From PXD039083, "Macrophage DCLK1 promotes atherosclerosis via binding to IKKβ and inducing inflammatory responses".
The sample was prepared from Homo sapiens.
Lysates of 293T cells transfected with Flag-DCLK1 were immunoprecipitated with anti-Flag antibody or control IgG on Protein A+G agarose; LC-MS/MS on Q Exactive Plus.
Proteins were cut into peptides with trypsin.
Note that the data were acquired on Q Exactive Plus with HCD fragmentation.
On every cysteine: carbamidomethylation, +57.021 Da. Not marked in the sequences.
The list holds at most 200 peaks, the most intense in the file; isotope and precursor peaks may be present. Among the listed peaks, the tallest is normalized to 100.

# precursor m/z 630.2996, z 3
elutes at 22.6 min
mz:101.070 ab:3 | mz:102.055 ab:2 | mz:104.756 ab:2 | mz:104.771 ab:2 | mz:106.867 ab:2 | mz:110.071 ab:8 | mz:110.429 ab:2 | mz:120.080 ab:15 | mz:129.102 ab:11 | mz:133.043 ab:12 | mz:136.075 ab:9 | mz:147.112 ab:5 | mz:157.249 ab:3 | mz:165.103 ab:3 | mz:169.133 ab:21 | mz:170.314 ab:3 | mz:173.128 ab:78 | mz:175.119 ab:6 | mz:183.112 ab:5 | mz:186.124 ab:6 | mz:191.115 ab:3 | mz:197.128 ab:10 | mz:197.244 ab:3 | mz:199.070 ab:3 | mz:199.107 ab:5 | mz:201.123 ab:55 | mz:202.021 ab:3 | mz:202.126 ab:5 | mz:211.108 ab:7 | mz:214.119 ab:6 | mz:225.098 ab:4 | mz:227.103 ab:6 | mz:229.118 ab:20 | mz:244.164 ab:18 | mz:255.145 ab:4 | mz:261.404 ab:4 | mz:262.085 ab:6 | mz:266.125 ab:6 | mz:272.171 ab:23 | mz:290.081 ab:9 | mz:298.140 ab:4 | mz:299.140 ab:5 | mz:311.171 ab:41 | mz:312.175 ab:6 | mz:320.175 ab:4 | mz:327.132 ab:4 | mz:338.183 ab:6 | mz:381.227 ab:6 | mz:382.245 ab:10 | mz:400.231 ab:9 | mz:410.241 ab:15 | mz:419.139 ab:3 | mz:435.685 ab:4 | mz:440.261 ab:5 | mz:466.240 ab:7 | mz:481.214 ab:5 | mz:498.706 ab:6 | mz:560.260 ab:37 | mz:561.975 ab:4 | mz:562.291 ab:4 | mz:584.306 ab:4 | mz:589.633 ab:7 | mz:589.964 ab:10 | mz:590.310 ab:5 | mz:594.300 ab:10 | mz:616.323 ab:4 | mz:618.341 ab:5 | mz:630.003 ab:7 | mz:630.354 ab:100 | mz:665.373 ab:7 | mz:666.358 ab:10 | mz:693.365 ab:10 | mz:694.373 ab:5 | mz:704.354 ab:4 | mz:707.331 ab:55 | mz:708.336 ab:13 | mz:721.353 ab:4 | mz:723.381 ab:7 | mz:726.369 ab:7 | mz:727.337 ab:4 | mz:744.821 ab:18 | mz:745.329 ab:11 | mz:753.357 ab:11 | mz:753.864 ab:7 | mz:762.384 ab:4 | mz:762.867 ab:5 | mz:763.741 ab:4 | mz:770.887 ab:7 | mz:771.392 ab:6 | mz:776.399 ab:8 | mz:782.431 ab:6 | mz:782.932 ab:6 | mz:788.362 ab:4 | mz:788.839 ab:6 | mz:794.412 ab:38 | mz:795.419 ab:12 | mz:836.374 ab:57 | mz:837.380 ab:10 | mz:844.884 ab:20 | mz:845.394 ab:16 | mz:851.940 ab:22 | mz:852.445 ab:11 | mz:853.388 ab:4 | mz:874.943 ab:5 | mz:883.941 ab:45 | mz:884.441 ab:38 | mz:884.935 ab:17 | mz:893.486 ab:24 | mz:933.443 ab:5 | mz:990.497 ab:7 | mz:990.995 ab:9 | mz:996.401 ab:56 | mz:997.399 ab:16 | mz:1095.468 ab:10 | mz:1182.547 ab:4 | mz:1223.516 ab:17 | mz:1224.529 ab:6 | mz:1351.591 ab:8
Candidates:
- TVLSHQGAVCEFCQPR [0.99]
Mods: only the fixed ones
Error: +2.6 ppm
Share of listed intensity explained: 50%
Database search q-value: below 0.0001
Protein: DNA polymerase delta catalytic subunit (POLD1, P28340)
Position in protein: 1017-1032
Taxon: Homo sapiens
Measured neutral mass: 1887.877 Da
What each peak is: {"101.070": "immonium Q", "102.055": "immonium E", "110.071": "immonium H", "120.080": "immonium F", "133.043": "immonium C(cam)", "173.128": "a2", "175.119": "y1", "183.112": "b2-H2O", "201.123": "b2", "202.126": "b2 iso1", "225.098": "int. SH", "255.145": "y2-NH3", "262.085": "int. CE-CO", "266.125": "int. HQ", "272.171": "y2", "290.081": "int. CE", "338.183": "int. LSH", "400.231": "y3", "466.240": "int. LSHQ", "498.706": "y7++", "560.260": "y4", "666.358": "b6", "707.331": "y5", "708.336": "y5 iso1", "723.381": "b7", "744.821": "y12++", "745.329": "y12++ iso1", "776.399": "b8-H2O", "794.412": "b8", "795.419": "b8 iso1", "836.374": "y6", "837.380": "y6 iso1", "844.884": "y14++", "893.486": "b9", "996.401": "y7", "997.399": "y7 iso1", "1095.468": "y8", "1182.547": "b11", "1223.516": "y10", "1224.529": "y10 iso1", "1351.591": "y11"}